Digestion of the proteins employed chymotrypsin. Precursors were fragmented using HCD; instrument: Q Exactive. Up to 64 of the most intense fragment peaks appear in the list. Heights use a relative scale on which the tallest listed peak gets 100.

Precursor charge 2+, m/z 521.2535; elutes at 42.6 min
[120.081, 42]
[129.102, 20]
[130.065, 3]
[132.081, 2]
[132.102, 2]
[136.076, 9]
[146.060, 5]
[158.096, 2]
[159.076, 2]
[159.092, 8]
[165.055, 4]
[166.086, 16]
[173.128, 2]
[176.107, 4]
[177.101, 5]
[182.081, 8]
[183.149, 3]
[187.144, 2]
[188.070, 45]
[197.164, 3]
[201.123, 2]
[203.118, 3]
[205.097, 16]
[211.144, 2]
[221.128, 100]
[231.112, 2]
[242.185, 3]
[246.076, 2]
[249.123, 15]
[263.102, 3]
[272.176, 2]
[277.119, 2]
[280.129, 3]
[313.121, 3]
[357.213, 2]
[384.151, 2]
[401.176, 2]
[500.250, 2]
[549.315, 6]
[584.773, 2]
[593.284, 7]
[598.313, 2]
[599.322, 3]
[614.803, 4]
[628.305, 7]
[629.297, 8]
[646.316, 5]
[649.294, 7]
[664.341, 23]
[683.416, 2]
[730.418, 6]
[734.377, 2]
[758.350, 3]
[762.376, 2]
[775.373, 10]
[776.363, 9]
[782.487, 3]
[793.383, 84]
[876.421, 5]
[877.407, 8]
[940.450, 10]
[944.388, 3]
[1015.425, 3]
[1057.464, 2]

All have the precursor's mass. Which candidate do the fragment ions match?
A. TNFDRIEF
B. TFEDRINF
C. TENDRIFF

(B)

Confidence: 99%
Peak annotations: 120.081 is imm F | 166.086 is y1 | 221.128 is a2 | 231.112 is b2-H2O | 249.123 is b2 | 263.102 is y2-NH3 | 277.119 is internal FE | 280.129 is y2 | 401.176 is internal EDR | 549.315 is y4 | 649.294 is b5 | 664.341 is y5 | 762.376 is b6 | 775.373 is y6-H2O | 776.363 is y6-NH3 | 793.383 is y6 | 876.421 is b7 | 940.450 is y7